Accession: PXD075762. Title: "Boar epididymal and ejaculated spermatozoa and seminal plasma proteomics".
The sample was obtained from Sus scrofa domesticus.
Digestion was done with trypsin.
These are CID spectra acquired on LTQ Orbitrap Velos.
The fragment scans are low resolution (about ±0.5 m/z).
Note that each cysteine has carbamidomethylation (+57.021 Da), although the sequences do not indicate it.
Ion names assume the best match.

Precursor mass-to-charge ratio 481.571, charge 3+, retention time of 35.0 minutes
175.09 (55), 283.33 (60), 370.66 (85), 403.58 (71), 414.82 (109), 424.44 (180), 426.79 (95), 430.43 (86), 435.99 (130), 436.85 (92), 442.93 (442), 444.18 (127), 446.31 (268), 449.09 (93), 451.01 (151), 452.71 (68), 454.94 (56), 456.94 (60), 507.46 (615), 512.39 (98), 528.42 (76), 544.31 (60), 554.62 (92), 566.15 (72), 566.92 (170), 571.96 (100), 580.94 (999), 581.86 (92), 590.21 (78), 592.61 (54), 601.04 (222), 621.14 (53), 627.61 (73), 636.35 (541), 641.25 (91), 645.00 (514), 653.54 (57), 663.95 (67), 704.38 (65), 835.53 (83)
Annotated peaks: 512.39 y4; 641.25 y5; 370.66 y6(2+); 507.46 y9(2+); 580.94 y10(2+); 645.00 y11(2+); 283.33 b3; 601.04 b11(2+); 571.96 y10-18(2+); 430.43 b4 or y11(3+)
Peptide call: GPQFGSEVELRHS (99%)
Chemical formula: C62H95N19O21 | Monoisotopic mass: 1441.6950 Da | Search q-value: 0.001 | Observed mass: 1441.691 Da